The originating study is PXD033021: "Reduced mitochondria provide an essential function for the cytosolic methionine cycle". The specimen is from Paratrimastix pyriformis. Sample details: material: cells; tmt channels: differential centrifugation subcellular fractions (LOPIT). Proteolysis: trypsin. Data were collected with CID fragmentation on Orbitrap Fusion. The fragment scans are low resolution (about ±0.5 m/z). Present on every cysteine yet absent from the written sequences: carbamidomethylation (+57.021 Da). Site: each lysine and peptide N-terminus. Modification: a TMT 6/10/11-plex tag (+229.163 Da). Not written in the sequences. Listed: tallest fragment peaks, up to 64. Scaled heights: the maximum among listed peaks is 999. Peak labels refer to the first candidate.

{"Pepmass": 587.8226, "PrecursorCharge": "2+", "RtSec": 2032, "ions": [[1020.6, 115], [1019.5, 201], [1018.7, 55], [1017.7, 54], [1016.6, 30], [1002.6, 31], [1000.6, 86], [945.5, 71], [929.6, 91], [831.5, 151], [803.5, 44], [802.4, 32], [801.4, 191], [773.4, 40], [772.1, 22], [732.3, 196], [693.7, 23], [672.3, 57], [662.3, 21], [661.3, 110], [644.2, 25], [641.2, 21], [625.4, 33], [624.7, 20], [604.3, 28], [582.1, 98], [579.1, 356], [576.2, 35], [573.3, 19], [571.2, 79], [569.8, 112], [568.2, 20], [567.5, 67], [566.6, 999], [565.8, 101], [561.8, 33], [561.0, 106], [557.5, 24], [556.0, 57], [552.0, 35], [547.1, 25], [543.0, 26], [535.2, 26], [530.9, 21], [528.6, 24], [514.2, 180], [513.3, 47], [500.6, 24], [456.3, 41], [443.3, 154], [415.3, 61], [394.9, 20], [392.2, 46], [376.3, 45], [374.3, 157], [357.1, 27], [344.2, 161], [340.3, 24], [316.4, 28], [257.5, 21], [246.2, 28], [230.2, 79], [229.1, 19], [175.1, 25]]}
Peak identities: 175.1 = y1 +R; 246.2 = y2 +A; 374.3 = y3 +Q; 604.3 = y5 +TE; 661.3 = y6 +G; 732.3 = y7 +A; 831.5 = y8 +V; 344.2 = b1 +N; 443.3 = b2 +V; 514.2 = b3 +A; 571.2 = b4 +G; 672.3 = b5 +T; 801.4 = b6 +E; 929.6 = b7 +Q; 1000.6 = b8 +A; 229.1 = y2-NH3; 357.1 = y3-NH3; 415.3 = a2; 579.1 = prec-H2O^2; 662.3 = y6+i; 802.4 = b6+i
Rank 1: NVAGTEQAR
Estimated confidence: 0.99
Modified residues: only the fixed ones
Chemical formula: C45[13C]4H84N15[15N]O17
Monoisotopic mass: 1173.6305 Da
Mass error: +0.1 ppm
Explained intensity: 43%
Backbone bonds with an ion: 8 of 8
Protein match: E3 ubiquitin-protein ligase (PAPYR_5673, A0ABQ8UGX6)
Protein positions: 5842-5850
Neutral mass: 1173.631 Da
Order taken from the database: none